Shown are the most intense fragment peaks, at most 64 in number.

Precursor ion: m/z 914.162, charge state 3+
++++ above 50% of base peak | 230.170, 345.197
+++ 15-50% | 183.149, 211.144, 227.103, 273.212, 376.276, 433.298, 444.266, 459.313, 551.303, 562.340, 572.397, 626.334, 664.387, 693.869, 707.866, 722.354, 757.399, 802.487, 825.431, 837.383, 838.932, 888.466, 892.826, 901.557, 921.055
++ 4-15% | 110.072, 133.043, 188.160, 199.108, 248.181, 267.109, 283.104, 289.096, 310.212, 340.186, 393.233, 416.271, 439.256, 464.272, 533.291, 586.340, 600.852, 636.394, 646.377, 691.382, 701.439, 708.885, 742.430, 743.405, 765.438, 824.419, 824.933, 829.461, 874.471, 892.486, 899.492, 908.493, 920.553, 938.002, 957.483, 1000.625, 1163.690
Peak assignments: 376.276 y1; 636.394 y3; 765.438 y4; 345.197 b1; 444.266 b2; 722.354 b4; 837.383 b5; 626.334 b7++; 707.866 b8++; 757.399 b9++; 838.932 b10++; 888.466 b11++; 938.002 b12++; 459.313 y2-CH4SO; 572.397 y3-CH4SO; 701.439 y4-CH4SO; 802.487 y5-CH4SO; 901.557 y6-CH4SO; 1000.625 y7-CH4SO; 1163.690 y8-CH4SO; 416.271 a2; 892.826 parent-CH4SO+++; 908.493 parent-NH3+++; 230.170 tag ion
Sequences that fit:
1. [TMT6plex]-DVYDDGK[TMT6plex]YVYVVTELM[Oxidation]K[TMT6plex] (confidence 0.99)
Elemental formula: C117[13C]12H201N22[15N]3O37S; Calculated monoisotopic mass: 2739.4650 Da; Share of listed intensity explained: 52%; Bonds covered: 13 of 16; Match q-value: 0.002; Protein match: Ribosomal protein S6 kinase alpha-3 (Rps6ka3, P18654); Order not shown by the fragments: Y3-D4, G6-K7, L15-M16

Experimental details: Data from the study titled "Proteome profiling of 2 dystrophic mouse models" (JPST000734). The sample was obtained from Mus musculus. The sample: strain: C57BL/6 background; material: tibialis anterior muscle; health: mixed: healthy and Duchenne muscular dystrophy models; multiplexed genotypes: wild type, mdx, mdx52 (3 mice each); fraction: IEF fraction 28. Protease for the digest: trypsin. Which instrument and fragmentation? Q Exactive and HCD.